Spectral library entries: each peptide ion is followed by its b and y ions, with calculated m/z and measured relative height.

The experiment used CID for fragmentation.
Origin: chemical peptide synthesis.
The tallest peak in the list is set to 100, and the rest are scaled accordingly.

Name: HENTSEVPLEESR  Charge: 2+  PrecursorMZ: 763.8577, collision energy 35
- moz: 262.151 | h: 8.0 | ion: y2
- moz: 267.109 | h: 16.0 | ion: b2
- moz: 381.152 | h: 2.0 | ion: b3
- moz: 391.194 | h: 5.0 | ion: y3
- moz: 399.175 | h: 2.0 | ion: b7^2
- moz: 482.199 | h: 4.0 | ion: b4
- moz: 504.243 | h: 5.0 | ion: b9^2
- moz: 520.236 | h: 6.0 | ion: y4
- moz: 569.231 | h: 2.0 | ion: b5
- moz: 630.807 | h: 1.0 | ion: y11^2
- moz: 633.320 | h: 3.0 | ion: y5
- moz: 676.802 | h: 1.0 | ion: b12^2
- moz: 698.274 | h: 17.0 | ion: b6
- moz: 730.373 | h: 100.0 | ion: y6
- moz: 797.342 | h: 47.0 | ion: b7
- moz: 829.441 | h: 28.0 | ion: y7
- moz: 894.395 | h: 3.0 | ion: b8
- moz: 958.484 | h: 15.0 | ion: y8
- moz: 1007.479 | h: 3.0 | ion: b9
- moz: 1045.516 | h: 30.0 | ion: y9
- moz: 1136.522 | h: 7.0 | ion: b10
- moz: 1146.564 | h: 19.0 | ion: y10
- moz: 1260.607 | h: 65.0 | ion: y11
- moz: 1265.564 | h: 11.0 | ion: b11
- moz: 1352.596 | h: 1.0 | ion: b12
- moz: 1389.649 | h: 14.0 | ion: y12

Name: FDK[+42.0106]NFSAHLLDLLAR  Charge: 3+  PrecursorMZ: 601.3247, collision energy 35
- moz: 175.119 | h: 1.0 | ion: y1
- moz: 217.108 | h: 7.0 | ion: b3^2
- moz: 236.666 | h: 1.0 | ion: y4^2
- moz: 246.156 | h: 3.0 | ion: y2
- moz: 263.103 | h: 9.0 | ion: b2
- moz: 359.240 | h: 7.0 | ion: y3
- moz: 433.208 | h: 15.0 | ion: b3
- moz: 472.324 | h: 30.0 | ion: y4
- moz: 475.793 | h: 24.0 | ion: y8^2
- moz: 495.227 | h: 37.0 | ion: b8^2
- moz: 511.311 | h: 8.0 | ion: y9^2
- moz: 547.251 | h: 6.0 | ion: b4
- moz: 551.769 | h: 26.0 | ion: b9^2
- moz: 554.827 | h: 32.0 | ion: y10^2
- moz: 587.351 | h: 37.0 | ion: y5
- moz: 608.311 | h: 2.0 | ion: b10^2
- moz: 628.362 | h: 28.0 | ion: y11^2
- moz: 665.825 | h: 24.0 | ion: b11^2
- moz: 685.383 | h: 55.0 | ion: y12^2
- moz: 694.320 | h: 4.0 | ion: b5
- moz: 700.435 | h: 58.0 | ion: y6
- moz: 722.367 | h: 3.0 | ion: b12^2
- moz: 770.436 | h: 100.0 | ion: y13^2
- moz: 778.909 | h: 3.0 | ion: b13^2
- moz: 781.352 | h: 2.0 | ion: b6
- moz: 813.519 | h: 32.0 | ion: y7
- moz: 814.428 | h: 21.0 | ion: b14^2
- moz: 827.949 | h: 56.0 | ion: y14^2
- moz: 852.389 | h: 6.0 | ion: b7
- moz: 950.578 | h: 6.0 | ion: y8
- moz: 989.448 | h: 2.0 | ion: b8
- moz: 1021.615 | h: 2.0 | ion: y9
- moz: 1108.647 | h: 1.0 | ion: y10

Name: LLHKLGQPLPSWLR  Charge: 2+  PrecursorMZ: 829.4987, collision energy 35
- moz: 288.203 | h: 1.0 | ion: y2
- moz: 364.234 | h: 24.0 | ion: b3
- moz: 474.282 | h: 5.0 | ion: y3
- moz: 492.329 | h: 22.0 | ion: b4
- moz: 498.785 | h: 1.0 | ion: y8^2
- moz: 561.314 | h: 2.0 | ion: y4
- moz: 605.413 | h: 44.0 | ion: b5
- moz: 647.885 | h: 19.0 | ion: y11^2
- moz: 658.367 | h: 39.0 | ion: y5
- moz: 662.435 | h: 14.0 | ion: b6
- moz: 716.415 | h: 76.0 | ion: y12^2
- moz: 771.451 | h: 5.0 | ion: y6
- moz: 772.957 | h: 8.0 | ion: y13^2
- moz: 790.493 | h: 62.0 | ion: b7
- moz: 868.504 | h: 100.0 | ion: y7
- moz: 887.546 | h: 2.0 | ion: b8
- moz: 996.562 | h: 18.0 | ion: y8
- moz: 1000.630 | h: 24.0 | ion: b9
- moz: 1053.584 | h: 92.0 | ion: y9
- moz: 1097.683 | h: 1.0 | ion: b10
- moz: 1166.668 | h: 62.0 | ion: y10
- moz: 1184.715 | h: 2.0 | ion: b11
- moz: 1294.763 | h: 20.0 | ion: y11
- moz: 1370.794 | h: 2.0 | ion: b12
- moz: 1483.878 | h: 5.0 | ion: b13

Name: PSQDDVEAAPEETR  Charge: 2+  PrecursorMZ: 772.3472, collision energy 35
- moz: 276.167 | h: 6.0 | ion: y2
- moz: 313.151 | h: 5.0 | ion: b3
- moz: 387.193 | h: 1.0 | ion: y7^2
- moz: 405.209 | h: 4.0 | ion: y3
- moz: 428.178 | h: 17.0 | ion: b4
- moz: 534.252 | h: 2.0 | ion: y4
- moz: 543.205 | h: 28.0 | ion: b5
- moz: 631.305 | h: 100.0 | ion: y5
- moz: 642.273 | h: 9.0 | ion: b6
- moz: 680.305 | h: 4.0 | ion: y12^2
- moz: 702.342 | h: 43.0 | ion: y6
- moz: 723.821 | h: 2.0 | ion: y13^2
- moz: 842.353 | h: 11.0 | ion: b8
- moz: 902.421 | h: 55.0 | ion: y8
- moz: 913.390 | h: 31.0 | ion: b9
- moz: 1001.490 | h: 25.0 | ion: y9
- moz: 1116.517 | h: 14.0 | ion: y10
- moz: 1139.485 | h: 2.0 | ion: b11
- moz: 1231.544 | h: 9.0 | ion: y11
- moz: 1268.528 | h: 4.0 | ion: b12
- moz: 1359.602 | h: 2.0 | ion: y12
- moz: 1369.575 | h: 1.0 | ion: b13
- moz: 1446.634 | h: 1.0 | ion: y13

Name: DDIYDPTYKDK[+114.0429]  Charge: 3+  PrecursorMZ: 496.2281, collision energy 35
- moz: 231.061 | h: 21.0 | ion: b2
- moz: 261.156 | h: 2.0 | ion: y1
- moz: 334.174 | h: 6.0 | ion: y4^2
- moz: 344.145 | h: 19.0 | ion: b3
- moz: 376.183 | h: 1.0 | ion: y2
- moz: 384.698 | h: 2.0 | ion: y5^2
- moz: 433.224 | h: 70.0 | ion: y6^2
- moz: 504.278 | h: 8.0 | ion: y3
- moz: 507.209 | h: 2.0 | ion: b4
- moz: 556.251 | h: 4.0 | ion: b9^2
- moz: 572.269 | h: 100.0 | ion: y8^2
- moz: 613.764 | h: 1.0 | ion: b10^2
- moz: 622.235 | h: 12.0 | ion: b5
- moz: 628.812 | h: 85.0 | ion: y9^2
- moz: 667.341 | h: 12.0 | ion: y4
- moz: 686.325 | h: 6.0 | ion: y10^2
- moz: 719.288 | h: 2.0 | ion: b6
- moz: 768.389 | h: 2.0 | ion: y5
- moz: 820.336 | h: 2.0 | ion: b7
- moz: 865.441 | h: 7.0 | ion: y6
- moz: 980.468 | h: 2.0 | ion: y7

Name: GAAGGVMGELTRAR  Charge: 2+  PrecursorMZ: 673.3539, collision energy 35
- moz: 200.103 | h: 2.4 | ion: b3
- moz: 246.156 | h: 19.0 | ion: y2
- moz: 257.124 | h: 16.7 | ion: b4
- moz: 314.146 | h: 28.6 | ion: b5
- moz: 402.257 | h: 19.0 | ion: y3
- moz: 413.214 | h: 31.0 | ion: b6
- moz: 467.250 | h: 31.0 | ion: y8^2
- moz: 503.305 | h: 16.7 | ion: y4
- moz: 516.785 | h: 26.2 | ion: y9^2
- moz: 544.255 | h: 23.8 | ion: b7
- moz: 545.295 | h: 28.6 | ion: y10^2
- moz: 550.779 | h: 2.4 | ion: b12^2
- moz: 573.806 | h: 81.0 | ion: y11^2
- moz: 586.298 | h: 16.7 | ion: b13^2
- moz: 601.276 | h: 21.4 | ion: b8
- moz: 609.325 | h: 78.6 | ion: y12^2
- moz: 616.389 | h: 85.7 | ion: y5
- moz: 644.843 | h: 100.0 | ion: y13^2
- moz: 730.319 | h: 16.7 | ion: b9
- moz: 745.432 | h: 14.3 | ion: y6
- moz: 802.453 | h: 42.8 | ion: y7
- moz: 843.403 | h: 11.9 | ion: b10
- moz: 933.493 | h: 31.0 | ion: y8
- moz: 944.451 | h: 7.1 | ion: b11
- moz: 1032.562 | h: 7.1 | ion: y9
- moz: 1089.583 | h: 4.8 | ion: y10
- moz: 1100.552 | h: 33.3 | ion: b12
- moz: 1146.605 | h: 9.5 | ion: y11
- moz: 1171.589 | h: 59.5 | ion: b13
- moz: 1217.642 | h: 9.5 | ion: y12

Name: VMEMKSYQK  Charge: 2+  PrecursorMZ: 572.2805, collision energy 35
- moz: 231.116 | h: 21.0 | ion: b2
- moz: 275.171 | h: 2.0 | ion: y2
- moz: 360.159 | h: 24.0 | ion: b3
- moz: 392.705 | h: 5.0 | ion: y6^2
- moz: 438.235 | h: 6.0 | ion: y3
- moz: 457.226 | h: 25.0 | ion: y7^2
- moz: 491.199 | h: 9.0 | ion: b4
- moz: 522.746 | h: 82.0 | ion: y8^2
- moz: 525.267 | h: 44.0 | ion: y4
- moz: 619.294 | h: 4.0 | ion: b5
- moz: 653.362 | h: 26.0 | ion: y5
- moz: 706.326 | h: 5.0 | ion: b6
- moz: 784.402 | h: 53.0 | ion: y6
- moz: 869.390 | h: 8.0 | ion: b7
- moz: 913.445 | h: 100.0 | ion: y7
- moz: 997.448 | h: 25.0 | ion: b8
- moz: 1044.485 | h: 6.0 | ion: y8

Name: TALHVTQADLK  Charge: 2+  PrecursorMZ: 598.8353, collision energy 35
- moz: 173.092 | h: 3.0 | ion: b2
- moz: 260.197 | h: 57.0 | ion: y2
- moz: 286.176 | h: 2.0 | ion: b3
- moz: 312.179 | h: 1.0 | ion: b6^2
- moz: 338.187 | h: 2.0 | ion: y6^2
- moz: 375.224 | h: 3.0 | ion: y3
- moz: 376.208 | h: 1.0 | ion: b7^2
- moz: 423.235 | h: 29.0 | ion: b4
- moz: 446.261 | h: 3.0 | ion: y4
- moz: 456.251 | h: 70.0 | ion: y8^2
- moz: 469.241 | h: 3.0 | ion: b9^2
- moz: 512.793 | h: 60.0 | ion: y9^2
- moz: 522.303 | h: 38.0 | ion: b5
- moz: 525.783 | h: 2.0 | ion: b10^2
- moz: 548.311 | h: 13.0 | ion: y10^2
- moz: 574.320 | h: 8.0 | ion: y5
- moz: 623.351 | h: 11.0 | ion: b6
- moz: 675.367 | h: 62.0 | ion: y6
- moz: 751.410 | h: 11.0 | ion: b7
- moz: 774.436 | h: 60.0 | ion: y7
- moz: 822.447 | h: 7.0 | ion: b8
- moz: 911.495 | h: 44.0 | ion: y8
- moz: 937.474 | h: 100.0 | ion: b9
- moz: 1024.579 | h: 10.0 | ion: y9
- moz: 1050.558 | h: 20.0 | ion: b10

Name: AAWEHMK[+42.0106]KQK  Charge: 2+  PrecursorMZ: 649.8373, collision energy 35
- moz: 275.171 | h: 12.0 | ion: y2
- moz: 298.135 | h: 1.0 | ion: b5^2
- moz: 329.161 | h: 12.0 | ion: b3
- moz: 363.655 | h: 2.0 | ion: b6^2
- moz: 403.266 | h: 19.0 | ion: y3
- moz: 421.239 | h: 18.0 | ion: y6^2
- moz: 448.708 | h: 1.0 | ion: b7^2
- moz: 458.203 | h: 15.0 | ion: b4
- moz: 485.761 | h: 22.0 | ion: y7^2
- moz: 512.755 | h: 4.0 | ion: b8^2
- moz: 573.372 | h: 32.0 | ion: y4
- moz: 576.785 | h: 70.0 | ion: b9^2
- moz: 578.800 | h: 100.0 | ion: y8^2
- moz: 595.262 | h: 30.0 | ion: b5
- moz: 614.319 | h: 38.0 | ion: y9^2
- moz: 704.412 | h: 41.0 | ion: y5
- moz: 726.303 | h: 29.0 | ion: b6
- moz: 841.471 | h: 86.0 | ion: y6
- moz: 896.408 | h: 54.0 | ion: b7
- moz: 970.514 | h: 27.0 | ion: y7
- moz: 1024.503 | h: 56.0 | ion: b8
- moz: 1152.562 | h: 17.0 | ion: b9
- moz: 1156.593 | h: 7.0 | ion: y8

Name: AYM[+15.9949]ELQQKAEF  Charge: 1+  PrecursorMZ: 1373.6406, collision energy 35
- moz: 494.261 | h: 5.0 | ion: y4
- moz: 511.186 | h: 7.0 | ion: b4
- moz: 622.320 | h: 14.0 | ion: y5
- moz: 624.270 | h: 18.0 | ion: b5
- moz: 750.378 | h: 7.0 | ion: y6
- moz: 752.328 | h: 19.0 | ion: b6
- moz: 863.462 | h: 17.0 | ion: y7
- moz: 880.387 | h: 25.0 | ion: b7
- moz: 992.505 | h: 4.0 | ion: y8
- moz: 1008.482 | h: 12.0 | ion: b8
- moz: 1079.519 | h: 53.0 | ion: b9
- moz: 1139.540 | h: 4.0 | ion: y9
- moz: 1208.562 | h: 100.0 | ion: b10

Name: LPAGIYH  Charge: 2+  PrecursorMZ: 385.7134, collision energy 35
- moz: 156.077 | h: 3.0 | ion: y1
- moz: 211.144 | h: 8.0 | ion: b2
- moz: 280.645 | h: 1.0 | ion: y5^2
- moz: 282.181 | h: 3.0 | ion: b3
- moz: 319.140 | h: 2.0 | ion: y2
- moz: 329.171 | h: 100.0 | ion: y6^2
- moz: 489.246 | h: 6.0 | ion: y4
- moz: 560.283 | h: 26.0 | ion: y5
- moz: 615.350 | h: 3.0 | ion: b6
- moz: 657.336 | h: 11.0 | ion: y6

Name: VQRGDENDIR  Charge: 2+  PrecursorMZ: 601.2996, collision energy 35
- moz: 175.119 | h: 4.0 | ion: y1
- moz: 228.134 | h: 2.0 | ion: b2
- moz: 288.203 | h: 57.0 | ion: y2
- moz: 384.235 | h: 5.0 | ion: b3
- moz: 403.230 | h: 1.0 | ion: y3
- moz: 457.702 | h: 5.0 | ion: b8^2
- moz: 487.736 | h: 6.0 | ion: y8^2
- moz: 514.244 | h: 2.0 | ion: b9^2
- moz: 517.273 | h: 8.0 | ion: y4
- moz: 551.765 | h: 7.0 | ion: y9^2
- moz: 556.284 | h: 31.0 | ion: b5
- moz: 646.315 | h: 22.0 | ion: y5
- moz: 685.326 | h: 8.0 | ion: b6
- moz: 761.342 | h: 1.0 | ion: y6
- moz: 799.369 | h: 2.0 | ion: b7
- moz: 818.364 | h: 12.0 | ion: y7
- moz: 914.396 | h: 100.0 | ion: b8
- moz: 1027.480 | h: 9.0 | ion: b9

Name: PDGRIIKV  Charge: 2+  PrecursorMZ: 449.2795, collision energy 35
- moz: 213.087 | h: 15.4 | ion: b2
- moz: 213.608 | h: 7.7 | ion: b4^2
- moz: 246.181 | h: 11.5 | ion: y2
- moz: 314.729 | h: 3.8 | ion: y5^2
- moz: 326.692 | h: 7.7 | ion: b6^2
- moz: 343.240 | h: 100.0 | ion: y6^2
- moz: 400.753 | h: 92.3 | ion: y7^2
- moz: 426.210 | h: 3.8 | ion: b4
- moz: 539.294 | h: 3.8 | ion: b5
- moz: 652.378 | h: 15.4 | ion: b6
- moz: 685.472 | h: 11.5 | ion: y6
- moz: 800.499 | h: 3.8 | ion: y7